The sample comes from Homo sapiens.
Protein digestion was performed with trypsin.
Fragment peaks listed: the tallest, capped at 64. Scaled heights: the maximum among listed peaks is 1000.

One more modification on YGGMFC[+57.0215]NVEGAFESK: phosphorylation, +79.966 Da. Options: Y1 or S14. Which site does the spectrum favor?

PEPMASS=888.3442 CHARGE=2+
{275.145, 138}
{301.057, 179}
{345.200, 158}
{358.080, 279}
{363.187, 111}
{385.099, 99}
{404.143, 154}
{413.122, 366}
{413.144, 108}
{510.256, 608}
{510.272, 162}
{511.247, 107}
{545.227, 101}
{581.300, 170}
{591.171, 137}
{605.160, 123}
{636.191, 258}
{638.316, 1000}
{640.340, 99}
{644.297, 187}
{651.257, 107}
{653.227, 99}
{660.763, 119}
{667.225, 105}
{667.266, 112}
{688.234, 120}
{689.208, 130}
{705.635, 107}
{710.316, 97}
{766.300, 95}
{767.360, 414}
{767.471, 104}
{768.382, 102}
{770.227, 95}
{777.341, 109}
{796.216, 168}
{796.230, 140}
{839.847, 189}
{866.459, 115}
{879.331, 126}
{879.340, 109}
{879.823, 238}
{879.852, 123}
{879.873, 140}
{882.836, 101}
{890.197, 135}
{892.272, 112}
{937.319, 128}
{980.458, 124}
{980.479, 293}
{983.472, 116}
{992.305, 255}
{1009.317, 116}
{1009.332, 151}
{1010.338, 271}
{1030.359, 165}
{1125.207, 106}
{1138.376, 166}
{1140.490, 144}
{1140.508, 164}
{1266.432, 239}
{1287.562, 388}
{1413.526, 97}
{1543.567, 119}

Y1 bears the modification, and the peptide is Y[+79.9663]GGMFC[+57.0215]NVEGAFESK. Modification at Y1 explains y4 at 510.256, y6 at 638.316 and y7 at 767.360; modification at S14 does not.

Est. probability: 0.99
Peak assignments:
ion	m/z
y3	363.187
y4	510.256
y5	581.300
y6	638.316
y7	767.360
y9	980.458
y10	1140.508
y11	1287.562
y11++	644.297
b2	301.057
b3	358.080
b5	636.191
b6	796.216
b8	1009.332
b9	1138.376
b11	1266.432
b12	1413.526
b8-NH3	992.305
prec-H2O++	879.340
prec-NH3++	879.823